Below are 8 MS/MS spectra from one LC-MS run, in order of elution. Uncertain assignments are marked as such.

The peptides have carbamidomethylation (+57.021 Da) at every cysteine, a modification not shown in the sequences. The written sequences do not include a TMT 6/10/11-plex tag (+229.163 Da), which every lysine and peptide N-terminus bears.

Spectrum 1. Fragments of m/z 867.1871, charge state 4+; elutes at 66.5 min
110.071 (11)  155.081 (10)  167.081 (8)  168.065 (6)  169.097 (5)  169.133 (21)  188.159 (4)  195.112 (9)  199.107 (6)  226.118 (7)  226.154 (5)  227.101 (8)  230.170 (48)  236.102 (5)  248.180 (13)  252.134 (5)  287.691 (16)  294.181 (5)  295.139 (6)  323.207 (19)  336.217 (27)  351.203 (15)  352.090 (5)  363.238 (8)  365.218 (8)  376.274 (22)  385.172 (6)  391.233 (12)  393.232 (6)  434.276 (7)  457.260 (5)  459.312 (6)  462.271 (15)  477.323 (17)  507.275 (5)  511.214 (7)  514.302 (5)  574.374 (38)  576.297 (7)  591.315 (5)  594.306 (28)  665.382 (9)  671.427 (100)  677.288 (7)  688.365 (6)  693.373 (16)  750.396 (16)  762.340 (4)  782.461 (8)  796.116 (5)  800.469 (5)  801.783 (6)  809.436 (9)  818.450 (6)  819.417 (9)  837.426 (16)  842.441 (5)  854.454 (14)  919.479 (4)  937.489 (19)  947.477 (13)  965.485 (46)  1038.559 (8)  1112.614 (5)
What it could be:
- YGGSVGSQPPPVAPEPGPVPSS[+79.9663]PSQEPPTK	moderate
- YGGSVGSQPPPVAPEPGPVPS[+79.9663]SPSQEPPTK	very low
From protein: UBX domain-containing protein 1 (UBXN1, Q04323)
Assignments (first sequence):
* 376.274 = y1
* 477.323 = y2
* 574.374 = y3
* 287.691 = y3^2+
* 671.427 = y4
* 336.217 = y4^2+
* 800.469 = y5
* 1112.614 = y8
* 393.232 = b1
* 507.275 = b3
* 594.306 = b4
* 693.373 = b5
* 750.396 = b6
* 837.426 = b7
* 965.485 = b8
* 459.312 = y2-H2O
* 782.461 = y5-H2O
* 591.315 = y9-H3PO4^2+
* 576.297 = b4-H2O
* 819.417 = b7-H2O
* 947.477 = b8-H2O
* 665.382 = a5
* 809.436 = a7
* 937.489 = a8
* 155.081 = internal PG
* 169.097 = internal AP
* 195.112 = internal PP
* 199.107 = internal PT
* 226.118 = internal QP
* 227.101 = internal PE
* 252.134 = internal PGP
* 294.181 = internal PPV
* 351.203 = internal PGPV
* 352.090 = internal PSS[+79.9663]
* 365.218 = internal PPVA
* 391.233 = internal PPPV
* 462.271 = internal PPPVA
* 230.170 = intact tag

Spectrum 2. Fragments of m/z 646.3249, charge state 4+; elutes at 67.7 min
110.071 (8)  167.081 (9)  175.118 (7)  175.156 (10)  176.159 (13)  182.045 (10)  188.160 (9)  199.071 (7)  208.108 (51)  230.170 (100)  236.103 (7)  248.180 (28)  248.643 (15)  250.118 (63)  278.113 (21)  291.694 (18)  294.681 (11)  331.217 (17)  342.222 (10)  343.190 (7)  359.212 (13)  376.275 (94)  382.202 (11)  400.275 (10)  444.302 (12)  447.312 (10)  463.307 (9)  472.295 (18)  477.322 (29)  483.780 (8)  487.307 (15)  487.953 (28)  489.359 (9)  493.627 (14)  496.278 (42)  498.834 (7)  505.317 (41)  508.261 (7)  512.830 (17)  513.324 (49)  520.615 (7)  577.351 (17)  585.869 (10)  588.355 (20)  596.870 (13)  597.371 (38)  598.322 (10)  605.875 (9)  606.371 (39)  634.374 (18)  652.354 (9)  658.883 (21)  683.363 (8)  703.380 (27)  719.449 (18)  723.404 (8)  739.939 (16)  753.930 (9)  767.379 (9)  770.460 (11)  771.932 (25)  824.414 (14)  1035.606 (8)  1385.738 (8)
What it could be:
- TLS[+79.9663]PGKENVS[+79.9663]ALDM[+15.9949]EK	very high
From protein: Pinin (PNN, Q9H307)
Assignments:
* 376.275 = y1
* 505.317 = y2
* 652.354 = y3
* 767.379 = y4
* 331.217 = b1
* 444.302 = b2
* 683.363 = b8^2+
* 487.307 = y2-H2O
* 588.355 = y3-CH4SO
* 703.380 = y4-CH4SO
* 513.324 = b3-H3PO4
* 512.830 = b6-H3PO4^2+
* 577.351 = b7-H3PO4^2+
* 634.374 = b8-H3PO4^2+
* 230.170 = intact tag

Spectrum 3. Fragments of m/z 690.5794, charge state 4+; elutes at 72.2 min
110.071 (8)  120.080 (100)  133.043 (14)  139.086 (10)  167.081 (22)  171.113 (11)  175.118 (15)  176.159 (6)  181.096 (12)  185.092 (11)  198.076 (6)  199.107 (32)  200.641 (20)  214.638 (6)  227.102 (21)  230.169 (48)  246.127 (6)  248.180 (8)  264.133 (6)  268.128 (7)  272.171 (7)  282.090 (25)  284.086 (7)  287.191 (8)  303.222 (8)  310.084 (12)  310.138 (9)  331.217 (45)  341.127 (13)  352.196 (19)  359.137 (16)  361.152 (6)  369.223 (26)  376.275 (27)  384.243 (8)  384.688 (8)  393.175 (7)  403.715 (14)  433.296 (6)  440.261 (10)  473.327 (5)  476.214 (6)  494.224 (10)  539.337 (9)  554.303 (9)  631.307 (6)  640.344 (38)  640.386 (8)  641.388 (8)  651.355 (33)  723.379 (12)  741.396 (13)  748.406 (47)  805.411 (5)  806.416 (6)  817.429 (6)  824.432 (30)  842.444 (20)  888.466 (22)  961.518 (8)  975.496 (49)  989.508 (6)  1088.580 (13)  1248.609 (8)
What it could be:
- TPPDTTFPEPTCLSAS[+79.9663]PPNAPPR	very high
From protein: Rho GTPase-activating protein 10 (ARHGAP10, A1A4S6)
Assignments:
* 175.118 = y1
* 272.171 = y2
* 369.223 = y3
* 440.261 = y4
* 554.303 = y5
* 651.355 = y6
* 748.406 = y7
* 331.217 = b1
* 640.344 = b4
* 741.396 = b5
* 842.444 = b6
* 989.508 = b7
* 352.196 = y3-NH3
* 817.429 = y8-H3PO4
* 888.466 = y9-H3PO4
* 975.496 = y10-H3PO4
* 1088.580 = y11-H3PO4
* 1248.609 = y12-H3PO4
* 723.379 = b5-H2O
* 824.432 = b6-H2O
* 303.222 = a1
* 961.518 = a7
* 171.113 = internal PT-CO
* 181.096 = internal PT-H2O
* 199.107 = internal PT
* 227.102 = internal PE
* 310.138 = internal PPD
* 341.127 = internal PTC-H2O
* 359.137 = internal PTC
* 361.152 = internal CLS
* 120.080 = imm(F)
* 133.043 = imm(C(cam))
* 230.169 = intact tag

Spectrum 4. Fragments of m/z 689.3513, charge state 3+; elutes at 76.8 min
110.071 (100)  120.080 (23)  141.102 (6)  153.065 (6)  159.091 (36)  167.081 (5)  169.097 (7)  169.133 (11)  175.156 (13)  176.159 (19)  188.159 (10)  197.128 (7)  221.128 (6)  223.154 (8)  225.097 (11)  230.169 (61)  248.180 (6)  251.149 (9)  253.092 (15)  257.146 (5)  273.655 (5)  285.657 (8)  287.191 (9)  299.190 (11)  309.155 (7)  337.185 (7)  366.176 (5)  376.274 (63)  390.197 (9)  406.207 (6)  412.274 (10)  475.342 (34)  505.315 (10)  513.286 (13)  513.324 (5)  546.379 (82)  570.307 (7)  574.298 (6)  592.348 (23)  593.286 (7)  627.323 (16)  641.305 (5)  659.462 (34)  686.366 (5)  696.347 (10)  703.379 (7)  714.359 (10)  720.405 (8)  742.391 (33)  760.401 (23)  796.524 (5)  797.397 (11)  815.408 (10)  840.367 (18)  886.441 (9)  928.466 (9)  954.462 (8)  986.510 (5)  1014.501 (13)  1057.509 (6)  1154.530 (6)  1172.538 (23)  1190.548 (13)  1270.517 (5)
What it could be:
- S[+79.9663]LTNDWEDHLAVK	high
Assignments:
* 376.274 = y1
* 475.342 = y2
* 546.379 = y3
* 659.462 = y4
* 796.524 = y5
* 840.367 = b5
* 1270.517 = b8
* 412.274 = b2-H3PO4
* 513.324 = b3-H3PO4
* 593.286 = b3-H2O
* 742.391 = b5-H3PO4
* 928.466 = b6-H3PO4
* 1057.509 = b7-H3PO4
* 1172.538 = b8-H3PO4
* 223.154 = internal HL-CO
* 225.097 = internal DH-CO
* 251.149 = internal HL
* 253.092 = internal DH
* 366.176 = internal DHL
* 110.071 = imm(H)
* 159.091 = imm(W)
* 230.169 = intact tag

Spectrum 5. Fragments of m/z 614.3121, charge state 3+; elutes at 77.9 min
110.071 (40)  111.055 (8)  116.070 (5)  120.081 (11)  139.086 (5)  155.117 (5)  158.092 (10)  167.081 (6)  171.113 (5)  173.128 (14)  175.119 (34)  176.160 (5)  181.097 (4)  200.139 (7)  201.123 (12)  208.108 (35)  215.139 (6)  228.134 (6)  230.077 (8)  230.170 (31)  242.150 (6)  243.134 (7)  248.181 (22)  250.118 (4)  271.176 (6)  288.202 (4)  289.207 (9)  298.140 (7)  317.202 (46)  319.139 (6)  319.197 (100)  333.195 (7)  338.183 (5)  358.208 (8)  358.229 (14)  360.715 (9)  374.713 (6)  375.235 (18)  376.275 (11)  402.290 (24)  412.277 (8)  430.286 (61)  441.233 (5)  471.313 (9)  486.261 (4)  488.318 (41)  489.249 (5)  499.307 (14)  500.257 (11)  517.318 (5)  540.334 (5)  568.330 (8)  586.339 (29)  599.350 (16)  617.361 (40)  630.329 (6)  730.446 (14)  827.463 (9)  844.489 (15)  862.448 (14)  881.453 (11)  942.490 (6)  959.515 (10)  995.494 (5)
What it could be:
- SLSS[+79.9663]PTDNLELSLR	high
From protein: ARF GTPase-activating protein GIT1 (GIT1, Q9Y2X7)
Assignments:
* 175.119 = y1
* 288.202 = y2
* 375.235 = y3
* 488.318 = y4
* 617.361 = y5
* 730.446 = y6
* 844.489 = y7
* 959.515 = y8
* 317.202 = b1
* 430.286 = b2
* 517.318 = b3
* 158.092 = y1-NH3
* 271.176 = y2-NH3
* 358.208 = y3-NH3
* 599.350 = y5-H2O
* 827.463 = y7-NH3
* 942.490 = y8-NH3
* 412.277 = b2-H2O
* 499.307 = b3-H2O
* 586.339 = b4-H3PO4
* 289.207 = a1
* 402.290 = a2
* 173.128 = internal LS-CO
* 200.139 = internal NL-CO
* 201.123 = internal LS
* 215.139 = internal LE-CO
* 228.134 = internal NL
* 230.077 = internal DN
* 243.134 = internal LE
* 230.170 = intact tag

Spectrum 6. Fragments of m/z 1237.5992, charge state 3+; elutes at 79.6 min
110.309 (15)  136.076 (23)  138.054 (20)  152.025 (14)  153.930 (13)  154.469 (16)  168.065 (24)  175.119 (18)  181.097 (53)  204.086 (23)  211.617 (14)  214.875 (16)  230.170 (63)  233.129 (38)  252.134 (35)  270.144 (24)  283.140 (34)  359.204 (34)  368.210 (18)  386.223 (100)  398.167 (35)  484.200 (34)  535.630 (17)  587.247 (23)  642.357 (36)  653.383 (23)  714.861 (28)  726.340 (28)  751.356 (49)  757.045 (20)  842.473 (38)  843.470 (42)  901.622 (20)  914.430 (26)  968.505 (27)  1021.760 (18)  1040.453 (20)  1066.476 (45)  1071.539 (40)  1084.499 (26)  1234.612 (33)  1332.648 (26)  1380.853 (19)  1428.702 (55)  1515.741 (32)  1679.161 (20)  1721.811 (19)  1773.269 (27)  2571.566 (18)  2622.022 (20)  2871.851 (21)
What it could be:
- SS[+79.9663]PGLYTSPGQDSLQPTAVSPPYGGDISPVSPSR	moderate
- S[+79.9663]SPGLYTSPGQDSLQPTAVSPPYGGDISPVSPSR	very low
From protein: Synaptopodin (SYNPO, Q8N3V7)
Assignments (first sequence):
* 175.119 = y1
* 359.204 = y3
* 642.357 = y6
* 842.473 = y8
* 1071.539 = y11
* 1234.612 = y12
* 1428.702 = y14
* 714.861 = y14^2+
* 1515.741 = y15
* 484.200 = b2
* 751.356 = b5
* 914.430 = b6
* 386.223 = b2-H3PO4
* 653.383 = b5-H3PO4
* 1084.499 = b8-H2O
* 252.134 = internal PTA-H2O
* 270.144 = internal PTA
* 283.140 = internal PGQ
* 398.167 = internal PGQD
* 587.247 = internal PPYGGD
* 136.076 = imm(Y)
* 230.170 = intact tag

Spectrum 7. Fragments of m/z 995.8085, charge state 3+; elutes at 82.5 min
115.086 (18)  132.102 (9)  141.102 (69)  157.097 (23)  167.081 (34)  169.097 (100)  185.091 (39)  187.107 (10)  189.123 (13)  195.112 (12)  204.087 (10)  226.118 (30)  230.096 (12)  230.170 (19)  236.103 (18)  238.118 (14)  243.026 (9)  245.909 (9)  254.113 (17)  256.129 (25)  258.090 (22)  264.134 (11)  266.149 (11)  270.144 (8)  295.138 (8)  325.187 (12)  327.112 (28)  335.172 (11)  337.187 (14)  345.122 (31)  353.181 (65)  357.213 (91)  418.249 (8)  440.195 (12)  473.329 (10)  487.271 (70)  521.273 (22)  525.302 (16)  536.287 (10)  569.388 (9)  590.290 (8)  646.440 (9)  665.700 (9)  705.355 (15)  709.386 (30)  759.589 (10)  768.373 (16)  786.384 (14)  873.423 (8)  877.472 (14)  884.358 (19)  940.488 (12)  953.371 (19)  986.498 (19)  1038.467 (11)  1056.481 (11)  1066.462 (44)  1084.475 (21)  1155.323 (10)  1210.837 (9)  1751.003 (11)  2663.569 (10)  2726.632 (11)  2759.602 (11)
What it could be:
- STS[+79.9663]PSDSLPCSLAGSPAPSPAPSPAPAGL	high
From protein: Krueppel-like factor 16 (KLF16, Q9BXK1)
Assignments:
* 132.102 = y1
* 189.123 = y2
* 357.213 = y4
* 525.302 = y6
* 709.386 = y8
* 877.472 = y10
* 418.249 = b2
* 884.358 = b6
* 1084.475 = b8
* 487.271 = b3-H3PO4
* 786.384 = b6-H3PO4
* 953.371 = b7-H2O
* 986.498 = b8-H3PO4
* 1066.462 = b8-H2O
* 1056.481 = a8
* 226.118 = internal PAG
* 238.118 = internal SPA-H2O
* 256.129 = internal SPA
* 266.149 = internal PAP
* 327.112 = internal PCS-H2O
* 337.187 = internal PAPA
* 345.122 = internal PCS
* 353.181 = internal SPAP
* 521.273 = internal PAPSPA
* 230.170 = intact tag

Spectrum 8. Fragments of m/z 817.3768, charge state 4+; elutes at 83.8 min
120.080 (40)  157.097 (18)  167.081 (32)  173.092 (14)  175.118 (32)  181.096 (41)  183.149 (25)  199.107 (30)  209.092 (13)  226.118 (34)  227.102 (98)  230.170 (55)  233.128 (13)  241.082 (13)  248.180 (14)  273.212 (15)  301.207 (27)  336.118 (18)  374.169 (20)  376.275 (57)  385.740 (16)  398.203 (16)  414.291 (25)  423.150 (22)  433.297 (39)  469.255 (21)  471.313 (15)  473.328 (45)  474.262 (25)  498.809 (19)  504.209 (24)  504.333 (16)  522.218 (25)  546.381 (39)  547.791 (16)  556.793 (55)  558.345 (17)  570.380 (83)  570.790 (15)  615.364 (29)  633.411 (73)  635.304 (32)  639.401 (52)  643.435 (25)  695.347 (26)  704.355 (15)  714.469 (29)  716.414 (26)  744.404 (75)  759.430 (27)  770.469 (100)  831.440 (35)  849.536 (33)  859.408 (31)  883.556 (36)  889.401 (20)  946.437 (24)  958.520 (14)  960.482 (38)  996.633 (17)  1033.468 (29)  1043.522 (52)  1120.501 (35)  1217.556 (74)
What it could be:
- AIGSGESET[+79.9663]PPSTPTAQEPSSSGGFEFFR	high
- AIGSGESETPPST[+79.9663]PTAQEPSSSGGFEFFR	very low
From protein: Guanine nucleotide exchange factor subunit RIC1 (RIC1, Q4ADV7)
Assignments (first sequence):
* 175.118 = y1
* 469.255 = y3
* 859.408 = y7
* 946.437 = y8
* 1033.468 = y9
* 1120.501 = y10
* 1217.556 = y11
* 301.207 = b1
* 414.291 = b2
* 471.313 = b3
* 558.345 = b4
* 615.364 = b5
* 744.404 = b6
* 831.440 = b7
* 960.482 = b8
* 1043.522 = b9-H3PO4
* 273.212 = a1
* 716.414 = a6
* 398.203 = internal PTAQ
* 120.080 = imm(F)
* 230.170 = intact tag

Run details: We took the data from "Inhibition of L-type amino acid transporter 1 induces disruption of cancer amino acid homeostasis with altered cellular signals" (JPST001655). The sample analysed here came from Homo sapiens. Sample details: material: biliary tract cancer cells; strain: KKU-100; time: 30 min; extract: Fe(III)-IMAC phosphopeptide enrichment. The sample was digested using trypsin. MS instrument: Q Exactive.